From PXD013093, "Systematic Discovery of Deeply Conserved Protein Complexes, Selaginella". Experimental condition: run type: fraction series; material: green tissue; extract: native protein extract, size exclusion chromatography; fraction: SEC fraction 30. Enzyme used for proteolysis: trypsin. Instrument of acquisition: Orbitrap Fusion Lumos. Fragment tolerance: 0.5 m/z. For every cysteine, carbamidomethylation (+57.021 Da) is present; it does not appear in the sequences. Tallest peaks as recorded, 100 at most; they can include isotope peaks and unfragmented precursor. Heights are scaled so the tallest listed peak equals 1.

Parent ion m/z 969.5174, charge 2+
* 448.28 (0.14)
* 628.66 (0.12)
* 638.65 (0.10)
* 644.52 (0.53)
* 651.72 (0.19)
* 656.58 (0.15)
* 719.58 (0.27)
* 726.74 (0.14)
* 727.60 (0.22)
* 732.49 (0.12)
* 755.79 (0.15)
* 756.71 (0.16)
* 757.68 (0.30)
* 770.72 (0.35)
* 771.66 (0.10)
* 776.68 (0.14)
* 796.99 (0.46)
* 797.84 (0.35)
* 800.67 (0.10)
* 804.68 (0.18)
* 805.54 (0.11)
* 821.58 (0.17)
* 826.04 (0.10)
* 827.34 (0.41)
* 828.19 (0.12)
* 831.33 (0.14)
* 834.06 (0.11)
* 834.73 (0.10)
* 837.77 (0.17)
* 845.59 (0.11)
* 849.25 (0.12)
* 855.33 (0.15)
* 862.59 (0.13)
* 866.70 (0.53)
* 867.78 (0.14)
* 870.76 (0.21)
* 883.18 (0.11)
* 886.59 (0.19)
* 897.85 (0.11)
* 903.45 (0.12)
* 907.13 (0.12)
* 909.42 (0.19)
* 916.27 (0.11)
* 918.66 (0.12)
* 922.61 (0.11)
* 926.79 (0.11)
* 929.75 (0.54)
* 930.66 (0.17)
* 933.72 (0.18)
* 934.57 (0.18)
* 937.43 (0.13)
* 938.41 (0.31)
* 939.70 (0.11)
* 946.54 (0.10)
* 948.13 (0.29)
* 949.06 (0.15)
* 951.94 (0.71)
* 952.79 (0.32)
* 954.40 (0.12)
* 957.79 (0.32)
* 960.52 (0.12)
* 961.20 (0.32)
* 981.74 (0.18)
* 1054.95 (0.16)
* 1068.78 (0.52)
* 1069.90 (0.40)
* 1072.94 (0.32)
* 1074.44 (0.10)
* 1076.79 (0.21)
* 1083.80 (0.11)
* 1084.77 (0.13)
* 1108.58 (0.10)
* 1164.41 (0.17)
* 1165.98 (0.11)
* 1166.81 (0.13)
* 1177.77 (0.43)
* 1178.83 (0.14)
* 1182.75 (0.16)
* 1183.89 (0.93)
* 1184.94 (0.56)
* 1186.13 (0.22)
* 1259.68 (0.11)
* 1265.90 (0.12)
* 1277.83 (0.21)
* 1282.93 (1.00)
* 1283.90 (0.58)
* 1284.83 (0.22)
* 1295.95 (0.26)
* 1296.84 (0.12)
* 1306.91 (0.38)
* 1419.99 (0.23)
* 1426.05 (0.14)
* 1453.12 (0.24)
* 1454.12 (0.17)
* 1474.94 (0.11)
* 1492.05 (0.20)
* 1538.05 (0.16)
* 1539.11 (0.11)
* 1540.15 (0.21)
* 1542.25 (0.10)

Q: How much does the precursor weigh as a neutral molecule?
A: Take the m/z, subtract 1.00728, multiply what remains by 2, and you get 1937.020 Da.

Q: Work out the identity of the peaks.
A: 651.72 = y5, 866.70 = y8 +SGA, 981.74 = y9 +D, 1068.78 = y10 +S, 1183.89 = y11 +D, 1282.93 = y12 +V, 1453.12 = y14 +GI, 1540.15 = y15 +S, 770.72 = y15(2+), 827.34 = y16(2+) +L, 656.58 = b7, 755.79 = b8 +V, 870.76 = b9 +D, 957.79 = b10 +S, 1538.05 = b16, 1166.81 = y11-NH3, 1265.90 = y12-NH3, 638.65 = b7-H2O, 939.70 = b10-H2O, 628.66 = a7, 867.78 = y8+i, 1069.90 = y10+i, 1184.94 = y11+i, 1283.90 = y12+i, 1454.12 = y14+i, 1539.11 = b16+i

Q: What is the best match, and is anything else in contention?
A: VGELSGIVDSDSGAHIILR
Conf.: firm

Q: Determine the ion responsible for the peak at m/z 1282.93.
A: At m/z 1282.93 the ion is y12, which denotes the last 12 residues (VDSDSGAHIILR), charge 1+.

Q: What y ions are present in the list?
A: y5, y8, y9, y10, y11, y12, y14, y15 and y16.

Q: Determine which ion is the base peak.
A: It is y12 at m/z 1282.93: the last 12 residues (VDSDSGAHIILR), charge 1+.